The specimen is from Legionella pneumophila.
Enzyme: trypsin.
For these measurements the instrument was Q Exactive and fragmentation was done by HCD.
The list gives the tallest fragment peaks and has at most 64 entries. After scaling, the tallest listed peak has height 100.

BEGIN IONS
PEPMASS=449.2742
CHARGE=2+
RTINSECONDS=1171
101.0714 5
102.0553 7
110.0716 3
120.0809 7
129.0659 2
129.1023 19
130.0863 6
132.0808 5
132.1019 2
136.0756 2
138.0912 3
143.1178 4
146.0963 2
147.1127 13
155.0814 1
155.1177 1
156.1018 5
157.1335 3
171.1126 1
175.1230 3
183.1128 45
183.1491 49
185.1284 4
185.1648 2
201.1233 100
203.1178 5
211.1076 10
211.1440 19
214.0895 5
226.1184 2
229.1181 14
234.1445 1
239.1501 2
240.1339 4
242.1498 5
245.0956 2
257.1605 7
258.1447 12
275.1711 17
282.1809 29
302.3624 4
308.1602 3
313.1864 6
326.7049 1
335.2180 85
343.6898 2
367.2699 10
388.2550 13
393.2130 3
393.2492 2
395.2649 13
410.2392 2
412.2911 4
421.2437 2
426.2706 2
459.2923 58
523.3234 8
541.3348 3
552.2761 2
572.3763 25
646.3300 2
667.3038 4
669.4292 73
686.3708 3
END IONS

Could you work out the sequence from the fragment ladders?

The precursor at m/z 449.2742 with charge 2+ has a neutral mass of 896.534 Da.

The y-ion series, read from the C-terminus, with a start of 19.018 (water plus a proton):
y1 147.1127: +128.0949 = K
y2 275.1711: +128.0584 = Q
y3 388.2550: +113.0839 = L/I
y4 459.2923: +71.0373 = A
y5 572.3763: +113.0840 = L/I
y6 669.4292: +97.0529 = P
Difference between MH+ and the last y ion: 228.11 = a gap that could be D + L/I, or E + V, or M + P

So far the sequence reads [228.11 Da]PLALQK, with masses in place of the unread parts. I and L are not distinguished.

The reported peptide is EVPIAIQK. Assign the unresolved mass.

The gap of 228.11 is EV, calculated 228.111.
The whole peptide comes to 896.533 Da, against 896.534 measured.

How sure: 0.99
Peak identities: immonium Q 101.07, a1 102.06, y1-H2O 129.10, y1-NH3 130.09, y1 147.11, int IA-CO 157.13, int PI-CO 183.15, int IA 185.13, a2 201.12, b2-H2O 211.11, int PI 211.14, b2 229.12, int IQ 242.15, y2-H2O 257.16, y2-NH3 258.14, y2 275.17, int PIA 282.18, b3-H2O 308.16, int AIQ 313.19, y6-NH3^2 326.70, y6^2 335.22, y3 388.26, int PIAI 395.26, b4-H2O 421.24, int IAIQ 426.27, y4 459.29, int PIAIQ 523.32, y5 572.38, y6 669.43